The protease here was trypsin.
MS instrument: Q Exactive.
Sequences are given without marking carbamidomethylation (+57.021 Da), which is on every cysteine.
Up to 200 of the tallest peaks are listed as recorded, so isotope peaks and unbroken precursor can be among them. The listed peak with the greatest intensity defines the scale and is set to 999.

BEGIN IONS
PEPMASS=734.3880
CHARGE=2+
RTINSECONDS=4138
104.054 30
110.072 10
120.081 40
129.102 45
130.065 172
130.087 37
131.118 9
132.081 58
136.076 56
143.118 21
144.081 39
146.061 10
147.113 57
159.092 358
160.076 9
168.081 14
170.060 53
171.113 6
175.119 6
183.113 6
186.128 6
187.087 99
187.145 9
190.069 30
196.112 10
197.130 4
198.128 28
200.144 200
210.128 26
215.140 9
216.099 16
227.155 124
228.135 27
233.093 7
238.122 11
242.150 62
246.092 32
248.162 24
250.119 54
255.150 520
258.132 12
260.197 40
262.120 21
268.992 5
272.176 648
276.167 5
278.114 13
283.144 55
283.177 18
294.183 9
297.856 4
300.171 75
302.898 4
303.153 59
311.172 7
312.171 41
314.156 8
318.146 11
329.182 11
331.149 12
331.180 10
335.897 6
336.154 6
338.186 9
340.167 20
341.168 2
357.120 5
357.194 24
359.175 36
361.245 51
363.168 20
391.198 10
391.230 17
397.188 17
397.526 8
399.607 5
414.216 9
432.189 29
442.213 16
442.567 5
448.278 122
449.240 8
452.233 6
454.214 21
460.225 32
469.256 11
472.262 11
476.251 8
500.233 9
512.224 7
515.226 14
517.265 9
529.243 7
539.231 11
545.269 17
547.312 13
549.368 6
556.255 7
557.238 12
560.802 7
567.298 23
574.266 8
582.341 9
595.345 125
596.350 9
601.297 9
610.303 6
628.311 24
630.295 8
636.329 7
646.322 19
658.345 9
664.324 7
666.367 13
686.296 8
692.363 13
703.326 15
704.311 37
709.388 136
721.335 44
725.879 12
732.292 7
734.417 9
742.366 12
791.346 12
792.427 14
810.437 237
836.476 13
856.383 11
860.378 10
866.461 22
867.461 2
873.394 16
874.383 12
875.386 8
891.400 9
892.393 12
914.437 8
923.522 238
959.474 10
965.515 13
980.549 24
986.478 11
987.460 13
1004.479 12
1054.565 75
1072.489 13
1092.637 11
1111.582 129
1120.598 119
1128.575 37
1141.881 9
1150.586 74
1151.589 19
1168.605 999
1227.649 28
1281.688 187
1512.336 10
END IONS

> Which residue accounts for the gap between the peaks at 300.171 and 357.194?
With a residue mass of 57.021, glycine (G) matches the gap of 57.023.

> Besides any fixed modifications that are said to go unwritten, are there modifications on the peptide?
The answer is no.

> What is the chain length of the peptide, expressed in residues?
Peptide length = 13 residues.

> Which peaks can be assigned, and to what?
147.11 is y1+, 260.20 is y2+, 361.25 is y3+, 448.28 is y4+, 595.35 is y5+, 709.39 is y6+, 810.44 is y7+, 923.52 is y8+, 1054.57 is y9+, 1111.58 is y10+, 1168.61 is y11+, 1281.69 is y12+, 300.17 is b2+, 357.19 is b3+, 414.22 is b4+, 658.35 is b6+, 129.10 is y1-H2O+, 130.09 is y1-NH3+, 692.36 is y6-NH3+, 792.43 is y7-H2O+, 1150.59 is y11-H2O+, 272.18 is a2+, 725.88 is p-NH3++, 143.12 is LG-CO internal, 171.11 is LG internal, 187.15 is LT-CO internal, 197.13 is LT-H2O internal, 215.14 is LT internal, 216.10 is TN internal, 228.14 is LGG internal, 246.09 is GGM internal, 262.12 is NF internal, 311.17 is LTN-H2O internal, 318.15 is FST-H2O internal, 329.18 is LTN internal, 336.15 is FST internal, 359.18 is LGGM internal, 363.17 is TNF internal, 449.24 is FSTI internal, 460.23 is MLTN internal, 476.25 is LTNF internal, 104.05 is M immonium, 120.08 is F immonium, 159.09 is W immonium, 596.35 is y5+ isotope, 1151.59 is y11-H2O+ isotope

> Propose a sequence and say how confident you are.
WLGGMLTNFSTIK - very high, 99%

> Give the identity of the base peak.
m/z 1168.605 is assigned as y11+, that is, the last 11 residues (GGMLTNFSTIK), charge 1+.